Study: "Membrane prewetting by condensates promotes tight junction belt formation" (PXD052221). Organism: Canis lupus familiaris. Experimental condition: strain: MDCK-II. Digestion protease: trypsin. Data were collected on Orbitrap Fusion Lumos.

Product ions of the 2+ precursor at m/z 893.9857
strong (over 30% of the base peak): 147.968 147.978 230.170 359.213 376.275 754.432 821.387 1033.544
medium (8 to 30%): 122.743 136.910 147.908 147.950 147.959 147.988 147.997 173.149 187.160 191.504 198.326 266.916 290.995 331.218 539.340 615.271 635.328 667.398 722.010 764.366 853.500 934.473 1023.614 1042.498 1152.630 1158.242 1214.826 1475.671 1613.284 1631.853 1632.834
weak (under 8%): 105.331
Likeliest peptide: (tmt)-EFEEGLVSQYK(tmt) (confidence 0.99)
Mods: a TMT 6/10/11-plex tag on the N-terminus and a TMT 6/10/11-plex tag on K11
Calculated monoisotopic mass: 1785.9555 Da
Bond coverage: 9 of 10
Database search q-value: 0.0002
Measured neutral mass: 1785.957 Da
Order not shown by the fragments: F2-E3
Assignments: 230.170 = tag ion | 331.218 = a1 | 359.213 = b1 | 376.275 = y1 | 539.340 = y2 | 635.328 = b3 | 667.398 = y3 | 754.432 = y4 | 764.366 = b4 | 821.387 = b5 | 853.500 = y5 | 934.473 = b6 | 1023.614 = y7 | 1033.544 = b7